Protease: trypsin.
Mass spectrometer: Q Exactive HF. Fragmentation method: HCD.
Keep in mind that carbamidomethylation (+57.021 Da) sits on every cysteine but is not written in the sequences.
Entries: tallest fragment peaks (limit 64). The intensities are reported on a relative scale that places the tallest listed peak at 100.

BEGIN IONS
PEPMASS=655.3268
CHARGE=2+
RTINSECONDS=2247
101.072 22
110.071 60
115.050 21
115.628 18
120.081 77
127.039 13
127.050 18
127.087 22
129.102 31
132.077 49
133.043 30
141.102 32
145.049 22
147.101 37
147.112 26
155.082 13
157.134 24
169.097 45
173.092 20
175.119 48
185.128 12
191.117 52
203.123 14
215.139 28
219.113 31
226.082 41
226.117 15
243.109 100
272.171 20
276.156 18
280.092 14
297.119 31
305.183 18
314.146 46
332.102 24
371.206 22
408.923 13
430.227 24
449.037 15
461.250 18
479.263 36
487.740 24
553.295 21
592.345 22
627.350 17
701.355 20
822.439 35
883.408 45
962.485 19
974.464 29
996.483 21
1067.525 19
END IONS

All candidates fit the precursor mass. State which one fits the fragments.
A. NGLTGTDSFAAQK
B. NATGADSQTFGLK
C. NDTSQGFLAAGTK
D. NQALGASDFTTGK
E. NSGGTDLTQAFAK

D, namely NQALGASDFTTGK.

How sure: very strong
Fragment matches:
147.11  y1
305.18  y3
553.30  y5
883.41  y9
996.48  y10
1067.53  y11
243.11  b2
314.15  b3
129.10  y1-H2O
226.08  b2-NH3
297.12  b3-NH3
101.07  Imm-Q
120.08  Imm-F